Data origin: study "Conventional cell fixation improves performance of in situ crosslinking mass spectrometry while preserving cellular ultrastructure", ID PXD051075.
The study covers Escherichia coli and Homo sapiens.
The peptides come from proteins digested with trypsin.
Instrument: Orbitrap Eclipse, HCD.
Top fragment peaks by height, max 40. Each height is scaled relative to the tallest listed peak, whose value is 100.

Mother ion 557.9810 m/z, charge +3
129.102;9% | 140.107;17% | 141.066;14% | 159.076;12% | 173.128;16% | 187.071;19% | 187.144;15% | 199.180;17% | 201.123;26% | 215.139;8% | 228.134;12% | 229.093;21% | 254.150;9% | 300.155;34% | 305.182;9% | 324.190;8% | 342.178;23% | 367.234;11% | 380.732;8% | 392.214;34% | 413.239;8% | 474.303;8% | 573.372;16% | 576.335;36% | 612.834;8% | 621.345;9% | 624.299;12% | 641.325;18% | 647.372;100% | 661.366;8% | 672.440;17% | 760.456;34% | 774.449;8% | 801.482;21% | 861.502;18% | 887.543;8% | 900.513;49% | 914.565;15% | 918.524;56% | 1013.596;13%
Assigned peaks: y3 (305.182); y4 (392.214); y5 (576.335); y6 (647.372); y6^2 (324.190); y7 (760.456); y7^2 (380.732); y8 (861.502); y9 (918.524); b2 (187.071); b3 (300.155); b4 (413.239); b6 (641.325); y1-H2O (129.102); y9-H2O (900.513); y10-H2O (1013.596); y12-H2O^2 (621.345); b6-NH3 (624.299); a2 (159.076); internal-TI-CO (187.144); internal-TI (215.139); internal-IN (228.134); internal-NN (229.093); internal-INN (342.178)
Peptide candidates:
- ADLINNLGTIAK[Propionyl]SGTK | 90%
Intensity explained: 72%
Cleavages seen: 11 of 15
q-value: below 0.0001
Neutral mass: 1670.921 Da
Order not shown by the fragments: A1-D2, G14-K16